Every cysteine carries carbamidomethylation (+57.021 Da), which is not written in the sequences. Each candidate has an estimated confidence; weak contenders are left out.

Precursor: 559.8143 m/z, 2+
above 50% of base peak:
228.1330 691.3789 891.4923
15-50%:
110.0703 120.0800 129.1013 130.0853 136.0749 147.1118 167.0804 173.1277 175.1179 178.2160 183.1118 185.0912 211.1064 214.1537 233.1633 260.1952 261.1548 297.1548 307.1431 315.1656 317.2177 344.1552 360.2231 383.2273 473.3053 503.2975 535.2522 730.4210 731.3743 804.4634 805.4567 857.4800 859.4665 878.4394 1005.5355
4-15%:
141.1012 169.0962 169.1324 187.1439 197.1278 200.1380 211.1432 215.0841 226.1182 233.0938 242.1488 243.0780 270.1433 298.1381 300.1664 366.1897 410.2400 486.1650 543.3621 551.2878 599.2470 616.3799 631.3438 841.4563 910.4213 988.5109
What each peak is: {"y1": 147.1118, "y2": 261.1548, "y3": 360.2231, "y4": 473.3053, "y6": 691.3789, "y7": 804.4634, "y8": 891.4923, "y9": 1005.5355, "b2": 228.1330, "b3": 315.1656, "y1-H2O": 129.1013, "y1-NH3": 130.0853, "y9-NH3": 988.5109, "b2-NH3": 211.1064, "b3-H2O": 297.1548, "b3-NH3": 298.1381, "b4-H2O": 410.2400, "a2": 200.1380}
Peptide call: LNSLMSLVNK, 99%
Modified residues: none; Chemical formula: C48H87N13O15S; Theoretical neutral mass: 1117.6165 Da; Share of listed intensity explained: 41%; From protein: 26S proteasome non-ATPase regulatory subunit 12 (PSMD12, O00232); Taxon: Homo sapiens

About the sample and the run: This sample is of Homo sapiens origin. Sample details: material: retinal pigment epithelium, organelle-enriched fraction; clinical group: early AMD (Minnesota Grading System stage 2). Cleavage enzyme: trypsin. Instrument | Orbitrap Fusion Lumos.